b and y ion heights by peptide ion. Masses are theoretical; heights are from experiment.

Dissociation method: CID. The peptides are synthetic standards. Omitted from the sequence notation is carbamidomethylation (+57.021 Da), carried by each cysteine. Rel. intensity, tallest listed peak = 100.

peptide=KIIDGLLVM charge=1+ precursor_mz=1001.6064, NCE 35
355.270	4	b3
362.211	1	y3
470.297	27	b4
475.295	1	y4
527.319	4	b5
532.316	1	y5
640.403	15	b6
647.343	5	y6
753.487	45	b7
760.427	15	y7
852.555	100	b8
873.511	5	y8

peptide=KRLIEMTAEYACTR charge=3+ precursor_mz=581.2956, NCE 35
175.119	4	y1
218.602	1	y3^2
254.121	2	y4^2
256.189	1	b4^2
276.167	8	y2
285.203	2	b2
320.711	2	b5^2
335.652	12	y5^2
386.231	6	b6^2
398.287	2	b3
400.174	2	y6^2
436.197	38	y3
436.755	23	b7^2
472.273	37	b8^2
486.216	7	y8^2
507.234	75	y4
511.371	11	b4
536.795	54	b9^2
551.736	8	y9^2
616.258	3	y10^2
618.326	49	b10^2
640.414	15	b5
653.845	28	b11^2
670.298	100	y5
729.342	2	y12^2
771.455	15	b6
784.384	8	b13^2
799.340	59	y6
807.392	15	y13^2
870.377	24	y7
872.502	11	b7
943.539	10	b8
971.425	5	y8
1072.582	8	b9
1102.466	1	y9
1231.508	1	y10
1235.645	1	b10
1306.682	1	b11
1344.592	1	y11
1466.713	1	b12

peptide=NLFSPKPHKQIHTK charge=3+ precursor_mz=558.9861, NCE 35
228.134	6	b2
248.160	1	y2
313.685	1	y5^2
344.195	1	b6^2
375.203	6	b3
377.732	2	y6^2
385.219	1	y3
392.721	1	b7^2
446.262	1	y7^2
461.251	1	b8^2
462.235	1	b4
494.788	2	y8^2
498.303	1	y4
525.298	3	b9^2
558.835	1	y9^2
559.287	1	b5
589.327	1	b10^2
607.362	8	y10^2
626.362	2	y5
645.870	1	b11^2
687.382	1	b6
724.412	100	y12^2
754.457	1	y6
764.923	3	b13^2
780.954	1	y13^2
784.435	1	b7
891.516	1	y7
921.494	1	b8
988.569	2	y8
1049.589	1	b9
1116.664	1	y9
1213.716	1	y10

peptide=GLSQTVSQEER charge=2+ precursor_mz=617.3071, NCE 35
175.119	1	y1
258.145	2	b3
304.162	9	y2
324.651	1	y5^2
374.185	1	y6^2
386.203	3	b4
424.709	1	y7^2
433.204	16	y3
487.251	9	b5
488.738	11	y8^2
561.263	15	y4
586.320	30	b6
588.796	1	y10^2
648.295	100	y5
673.352	5	b7
747.363	35	y6
801.410	6	b8
848.411	33	y7
930.453	5	b9
976.469	5	y8
1059.495	6	b10
1063.501	5	y9

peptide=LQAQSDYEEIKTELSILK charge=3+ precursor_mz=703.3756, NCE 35
242.150	100	b2
260.197	4	y2
287.202	1	y5^2
313.187	30	b3
373.281	3	y3
402.247	5	y7^2
441.246	14	b4
460.313	5	y4
466.295	13	y8^2
522.837	33	y9^2
528.278	5	b5
573.397	18	y5
587.358	14	y10^2
643.305	16	b6
651.879	17	y11^2
653.320	3	b11^2
702.440	1	y6
733.411	67	y12^2
768.365	4	b13^2
790.924	79	y13^2
803.487	34	y7
806.368	4	b7
868.423	1	b15^2
931.582	25	y8
981.507	13	b17^2
1044.666	8	y9
1064.453	12	b9
1173.709	6	y10
1177.537	5	b10
1302.751	3	y11
1305.632	1	b11
1465.815	5	y12
1580.842	1	y13

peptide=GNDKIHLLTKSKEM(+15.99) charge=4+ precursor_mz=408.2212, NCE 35
166.053	9	y1
172.072	12	b2
208.100	1	b4^2
212.099	2	y3^2
213.444	4	y5^3
222.450	1	b6^3
247.127	4	y6^3
255.615	12	y4^2
260.145	1	b7^3
264.642	2	b5^2
284.821	1	y7^3
287.099	5	b3
295.096	5	y2
319.663	23	y5^2
333.172	26	b6^2
368.202	36	y9^3
370.186	12	y6^2
374.221	15	b10^3
389.714	100	b7^2
415.194	3	b4
423.191	8	y3
426.728	20	y7^2
445.930	15	b12^3
446.256	15	b8^2
488.944	28	b13^3
496.780	19	b9^2
510.223	50	y4
524.952	16	y13^3
551.800	25	y9^2
560.827	30	b10^2
604.343	1	b11^2
608.342	16	y10^2
638.318	8	y5
665.337	10	b6
668.391	1	b12^2
672.389	5	y11^2
729.903	2	y12^2
732.912	1	b13^2
739.365	7	y6
778.421	3	b7
852.450	1	y7
891.505	2	b8
965.534	1	y8
992.552	2	b9

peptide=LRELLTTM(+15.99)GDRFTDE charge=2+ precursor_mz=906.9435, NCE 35
263.087	1	y2
270.192	1	b2
364.135	1	y3
399.235	1	b3
493.698	1	y8^2
511.203	1	y4
512.319	1	b4
544.222	1	y9^2
625.403	3	b5
651.288	1	y11^2
651.845	4	b11^2
667.305	23	y5
725.380	1	b12^2
726.451	2	b6
772.351	1	y13^2
775.903	3	b13^2
782.332	1	y6
827.499	2	b7
833.417	100	b14^2
839.353	4	y7
850.401	1	y14^2
974.534	1	b8
986.388	1	y8
1031.555	1	b9
1087.436	2	y9
1146.582	16	b10
1188.484	3	y10
1301.568	1	y11
1302.683	1	b11
1414.652	1	y12
1449.752	1	b12
1543.694	1	y13
1550.800	1	b13

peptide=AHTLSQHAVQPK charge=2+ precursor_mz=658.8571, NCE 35
209.103	26	b2
244.166	33	y2
310.151	21	b3
319.666	1	b6^2
372.224	16	y3
388.196	1	b7^2
404.227	2	y7^2
423.235	7	b4
471.293	12	y4
504.285	3	y9^2
510.267	4	b5
537.278	18	b10^2
542.330	26	y5
554.809	46	y10^2
623.339	40	y11^2
638.326	29	b6
679.389	30	y6
775.385	4	b7
807.447	9	y7
846.422	15	b8
894.479	63	y8
945.490	51	b9
1007.563	48	y9
1073.549	100	b10
1108.611	65	y10
1170.601	6	b11
1245.670	1	y11

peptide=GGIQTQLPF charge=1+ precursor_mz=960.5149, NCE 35
356.193	1	b4
376.223	1	y3
457.241	1	b5
504.282	1	y4
585.299	7	b6
605.329	1	y5
698.383	100	b7
733.388	1	y6
795.436	6	b8
846.472	1	y7

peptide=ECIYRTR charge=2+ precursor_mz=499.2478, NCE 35
175.119	22	y1
276.167	26	y2
290.081	10	b2
298.169	3	y4^2
403.165	9	b3
412.192	9	b6^2
432.268	10	y3
434.727	100	y6^2
566.228	4	b4
595.331	14	y4
708.415	9	y5
722.329	8	b5
823.377	17	b6
868.446	4	y6

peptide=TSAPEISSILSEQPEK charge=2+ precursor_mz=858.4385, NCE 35
260.124	1	b3
276.155	1	y2
357.177	2	b4
373.208	32	y3
472.258	1	y8^2
486.219	4	b5
501.267	16	y4
559.290	1	y10^2
599.304	13	b6
615.832	1	y11^2
630.309	14	y5
680.354	2	y12^2
686.336	5	b7
717.341	65	y6
728.880	100	y13^2
764.399	63	y14^2
773.368	4	b8
807.915	2	y15^2
830.425	76	y7
886.452	8	b9
943.509	14	y8
999.536	14	b10
1030.542	28	y9
1086.568	5	b11
1117.573	61	y10
1215.610	9	b12
1230.658	14	y11
1343.669	22	b13
1359.700	4	y12
1440.722	1	b14
1456.753	16	y13
1527.790	1	y14
1569.764	5	b15

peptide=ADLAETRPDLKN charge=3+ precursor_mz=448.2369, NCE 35
131.081	1	y2^2
133.061	1	y1
187.071	11	b2
245.137	1	y4^2
261.156	1	y2
293.663	4	y5^2
300.155	13	b3
371.193	10	b4
374.240	5	y3
379.196	14	b7^2
422.238	25	y7^2
427.722	5	b8^2
485.235	1	b9^2
486.759	75	y8^2
489.267	1	y4
500.235	4	b5
522.278	100	y9^2
578.820	74	y10^2
586.320	13	y5
601.283	1	b6
605.825	3	b11^2
636.333	13	y11^2
742.421	1	y6
757.384	1	b7
843.468	1	y7
972.511	1	y8
1082.548	1	b10

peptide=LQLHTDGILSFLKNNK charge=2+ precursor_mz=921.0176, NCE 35
261.156	1	y2
355.234	3	b3
375.199	17	y3
482.285	1	y8^2
492.293	16	b4
496.282	3	b9^2
503.294	12	y4
539.798	3	b10^2
567.338	1	y10^2
593.341	11	b5
613.332	4	b11^2
616.378	10	y5
675.375	14	y12^2
708.367	62	b6
743.904	35	y13^2
763.446	27	y6
765.389	13	b7
790.943	23	b14^2
800.446	51	y14^2
847.965	37	b15^2
850.478	60	y7
864.476	23	y15^2
878.473	49	b8
963.562	36	y8
991.557	35	b9
1076.646	8	y9
1078.589	17	b10
1133.668	100	y10
1225.658	19	b11
1248.695	36	y11
1338.742	32	b12
1349.742	52	y12
1466.837	26	b13
1486.801	19	y13
1580.880	6	b14
1599.885	8	y14
1694.922	18	b15